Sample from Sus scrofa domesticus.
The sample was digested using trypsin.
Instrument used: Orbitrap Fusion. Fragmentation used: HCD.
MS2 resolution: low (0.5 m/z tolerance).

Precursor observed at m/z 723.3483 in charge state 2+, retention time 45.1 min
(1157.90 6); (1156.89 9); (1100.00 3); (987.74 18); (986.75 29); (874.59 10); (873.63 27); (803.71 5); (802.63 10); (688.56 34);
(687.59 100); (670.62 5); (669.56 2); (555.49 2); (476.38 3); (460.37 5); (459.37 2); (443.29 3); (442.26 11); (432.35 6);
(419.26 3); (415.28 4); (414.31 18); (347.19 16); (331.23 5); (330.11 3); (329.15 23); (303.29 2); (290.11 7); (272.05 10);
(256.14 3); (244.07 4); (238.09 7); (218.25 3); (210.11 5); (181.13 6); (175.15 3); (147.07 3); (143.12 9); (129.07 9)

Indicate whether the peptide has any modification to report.
Yes, it bears carbamidomethylation on C2.

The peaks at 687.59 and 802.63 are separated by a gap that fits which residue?
The residue matching the gap of 115.04 is aspartate (D), residue mass 115.03.

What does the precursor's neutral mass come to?
(m/z − 1.00728) × 2 = 1444.682 Da.

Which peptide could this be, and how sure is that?
EC[Carbamidomethyl]GILADPNGPFR 0.99

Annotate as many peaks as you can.
175.15: y1
272.05: b2-H2O
290.11: b2
329.15: b3-H2O
347.19: b3
419.26: y3
432.35: a4
442.26: b4-H2O
443.29: b4-H2O M+1
459.37: y4-NH3
460.37: b4
476.38: y4
555.49: b5-H2O
669.56: y6-H2O
670.62: y6-NH3
687.59: y6
688.56: y6 M+1
802.63: y7
803.71: y7 M+1
873.63: y8
874.59: y8 M+1
986.75: y9
987.74: y9 M+1
1156.89: y11
1157.90: y11 M+1

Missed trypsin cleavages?
No missed cleavages.

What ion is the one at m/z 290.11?
What appears at m/z 290.11 is b2, namely the first 2 residues (EC), charge 1+.